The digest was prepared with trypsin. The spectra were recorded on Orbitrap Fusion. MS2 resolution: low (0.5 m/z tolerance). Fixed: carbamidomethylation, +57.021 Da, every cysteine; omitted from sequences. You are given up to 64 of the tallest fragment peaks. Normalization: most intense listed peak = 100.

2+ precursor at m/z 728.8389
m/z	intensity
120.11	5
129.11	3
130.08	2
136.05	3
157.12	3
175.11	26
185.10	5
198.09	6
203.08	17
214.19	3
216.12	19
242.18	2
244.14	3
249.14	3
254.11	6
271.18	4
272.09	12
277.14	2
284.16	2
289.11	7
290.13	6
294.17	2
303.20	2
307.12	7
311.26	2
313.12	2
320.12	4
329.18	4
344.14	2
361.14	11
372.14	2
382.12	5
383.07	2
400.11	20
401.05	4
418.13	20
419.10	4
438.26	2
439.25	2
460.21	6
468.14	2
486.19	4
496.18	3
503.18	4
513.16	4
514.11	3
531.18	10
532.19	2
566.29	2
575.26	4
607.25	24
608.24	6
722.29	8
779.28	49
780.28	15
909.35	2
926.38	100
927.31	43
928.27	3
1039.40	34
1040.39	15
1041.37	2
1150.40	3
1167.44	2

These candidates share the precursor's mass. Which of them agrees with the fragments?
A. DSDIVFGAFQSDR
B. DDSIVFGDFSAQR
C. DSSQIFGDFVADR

It's C: DSSQIFGDFVADR. b and y ions that find a matching peak: 7 for A, 6 for B and 13 for C.

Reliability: high
Fragment ions: imm F 120.11 | y1-H2O 157.12 | y1 175.11 | b2-H2O 185.10 | b2 203.08 | b3-H2O or y2-H2O 272.09 | y3-NH3 344.14 | y3 361.14 | b4-H2O 400.11 | b4 418.13 | b4 13C 419.10 | y4 460.21 | a5 503.18 | b5-H2O 513.16 | b5 531.18 | b5 13C 532.19 | y5 607.25 | y5 13C 608.24 | y6 722.29 | y7 779.28 | y7 13C 780.28 | y8-NH3 909.35 | y8 926.38 | y8 13C 927.31 | y9 1039.40 | y9 13C 1040.39